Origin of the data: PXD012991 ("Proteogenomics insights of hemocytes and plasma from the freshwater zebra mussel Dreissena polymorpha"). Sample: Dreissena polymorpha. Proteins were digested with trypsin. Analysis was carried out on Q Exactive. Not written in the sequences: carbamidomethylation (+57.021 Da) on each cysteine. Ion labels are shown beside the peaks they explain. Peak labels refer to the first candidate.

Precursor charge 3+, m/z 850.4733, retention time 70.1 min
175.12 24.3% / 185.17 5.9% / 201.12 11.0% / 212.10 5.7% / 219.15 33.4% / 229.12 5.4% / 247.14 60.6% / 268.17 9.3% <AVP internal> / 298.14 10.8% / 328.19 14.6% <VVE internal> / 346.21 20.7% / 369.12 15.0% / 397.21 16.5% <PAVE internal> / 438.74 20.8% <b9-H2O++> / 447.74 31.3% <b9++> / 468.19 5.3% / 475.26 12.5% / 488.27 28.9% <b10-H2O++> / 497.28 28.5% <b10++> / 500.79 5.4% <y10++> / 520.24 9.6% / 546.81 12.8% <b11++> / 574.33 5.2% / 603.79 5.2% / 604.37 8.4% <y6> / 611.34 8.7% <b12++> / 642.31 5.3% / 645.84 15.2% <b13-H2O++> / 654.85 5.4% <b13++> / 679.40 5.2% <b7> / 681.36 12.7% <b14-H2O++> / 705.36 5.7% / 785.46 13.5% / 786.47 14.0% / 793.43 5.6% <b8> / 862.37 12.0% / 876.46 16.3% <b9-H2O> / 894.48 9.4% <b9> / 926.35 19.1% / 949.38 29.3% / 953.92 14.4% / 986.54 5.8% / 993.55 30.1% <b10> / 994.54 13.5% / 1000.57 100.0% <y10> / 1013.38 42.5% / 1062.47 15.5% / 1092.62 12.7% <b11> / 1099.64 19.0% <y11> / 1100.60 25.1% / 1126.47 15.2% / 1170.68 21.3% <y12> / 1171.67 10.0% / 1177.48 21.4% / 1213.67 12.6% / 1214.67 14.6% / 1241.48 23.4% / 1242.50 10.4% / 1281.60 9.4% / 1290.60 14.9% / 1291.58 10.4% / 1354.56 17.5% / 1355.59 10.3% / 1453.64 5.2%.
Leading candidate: ARPASPVNTVVESAAVPAVESASVLK (probable, 90%)
Mods: none; Calculated mass: 2548.3861 Da; Error: +4.7 ppm; Intensity explained: 41%; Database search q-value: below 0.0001; Neutral mass: 2548.398 Da; Residues the ladder does not order: A1-V7, P17-E20, S21-K26